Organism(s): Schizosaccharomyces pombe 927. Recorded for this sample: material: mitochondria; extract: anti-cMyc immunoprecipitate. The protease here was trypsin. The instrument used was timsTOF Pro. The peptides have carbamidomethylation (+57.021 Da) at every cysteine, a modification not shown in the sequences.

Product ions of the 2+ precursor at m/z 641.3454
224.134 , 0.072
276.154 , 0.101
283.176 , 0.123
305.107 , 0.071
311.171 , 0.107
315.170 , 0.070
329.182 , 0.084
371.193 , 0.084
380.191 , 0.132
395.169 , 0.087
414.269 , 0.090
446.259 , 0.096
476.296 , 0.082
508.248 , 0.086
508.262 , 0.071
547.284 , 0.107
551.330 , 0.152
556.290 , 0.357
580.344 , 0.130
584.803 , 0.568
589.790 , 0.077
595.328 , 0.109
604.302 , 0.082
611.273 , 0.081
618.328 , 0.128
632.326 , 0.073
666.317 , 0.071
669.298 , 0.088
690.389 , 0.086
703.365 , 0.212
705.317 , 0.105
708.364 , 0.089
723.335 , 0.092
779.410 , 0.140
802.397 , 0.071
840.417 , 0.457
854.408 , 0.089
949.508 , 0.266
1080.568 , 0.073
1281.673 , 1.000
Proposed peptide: IGSAIHEQLEGK
Match confidence: secure, 99%
Theoretical neutral mass: 1280.6725 Da
Precursor error: +2.9 ppm
Intensity explained: 64%
Cleavages seen: 8 of 11
Source protein: Pentatricopeptide repeat-containing protein 8, mitochondrial (ppr8, O94615)
Position in protein: 202-213
Taxon: Schizosaccharomyces pombe
Observed mass: 1280.676 Da
Assignments:
224.134 , 0.072 n/a
276.154 , 0.101 n/a
283.176 , 0.123 n/a
305.107 , 0.071 n/a
311.171 , 0.107 b4-H2O
315.170 , 0.070 y3-H2O
329.182 , 0.084 b4
371.193 , 0.084 EQL internal
380.191 , 0.132 IHE internal
395.169 , 0.087 HEQ internal
414.269 , 0.090 n/a
446.259 , 0.096 y4
476.296 , 0.082 n/a
508.248 , 0.086 IHEQ internal
508.262 , 0.071 n/a
547.284 , 0.107 y10-H2O++
551.330 , 0.152 n/a
556.290 , 0.357 y10++
580.344 , 0.130 n/a
584.803 , 0.568 y11++
589.790 , 0.077 n/a
595.328 , 0.109 n/a
604.302 , 0.082 n/a
611.273 , 0.081 n/a
618.328 , 0.128 n/a
632.326 , 0.073 parent-H2O++
666.317 , 0.071 n/a
669.298 , 0.088 n/a
690.389 , 0.086 n/a
703.365 , 0.212 y6
705.317 , 0.105 n/a
708.364 , 0.089 b7
723.335 , 0.092 n/a
779.410 , 0.140 n/a
802.397 , 0.071 n/a
840.417 , 0.457 y7
854.408 , 0.089 n/a
949.508 , 0.266 b9
1080.568 , 0.073 n/a
1281.673 , 1.000 parent